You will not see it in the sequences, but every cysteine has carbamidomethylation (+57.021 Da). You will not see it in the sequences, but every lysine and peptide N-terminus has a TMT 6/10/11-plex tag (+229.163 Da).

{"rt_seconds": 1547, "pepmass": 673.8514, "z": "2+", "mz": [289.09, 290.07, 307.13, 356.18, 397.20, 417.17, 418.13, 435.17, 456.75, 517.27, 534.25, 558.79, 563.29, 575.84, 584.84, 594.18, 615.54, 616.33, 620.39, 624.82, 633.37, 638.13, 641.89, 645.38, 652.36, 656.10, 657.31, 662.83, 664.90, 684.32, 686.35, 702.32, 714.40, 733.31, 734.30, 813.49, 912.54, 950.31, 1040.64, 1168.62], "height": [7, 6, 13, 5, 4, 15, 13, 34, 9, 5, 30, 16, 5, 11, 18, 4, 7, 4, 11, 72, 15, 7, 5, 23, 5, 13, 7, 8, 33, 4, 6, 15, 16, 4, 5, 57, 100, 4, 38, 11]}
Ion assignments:
912.54 b6
813.49 b5
1040.64 b7
435.17 y3
664.90 prec-H2O 2+
534.25 y4
714.40 b4
633.37 y5
417.17 y3-H2O
307.13 y2
1168.62 b8
615.54 b3
289.09 y2-H2O
686.35 a4
517.27 y4-NH3
Best candidate: QEQVVVQQC (0.99)
Calculated mass: 1345.6863 Da
Error: +1.5 ppm
Intensity explained: 58%
Cleavages seen: 6 of 8
Observed mass: 1345.688 Da
Termini: one end was not made by the enzyme
Order not shown by the fragments: Q1-Q3

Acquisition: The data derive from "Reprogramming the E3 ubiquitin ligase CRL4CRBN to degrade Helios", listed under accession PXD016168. Source organism: Homo sapiens. Proteins were subjected to digestion with trypsin. Setup: Orbitrap Fusion Lumos, CID. Fragments were measured at unit resolution, so match them within 0.5 m/z.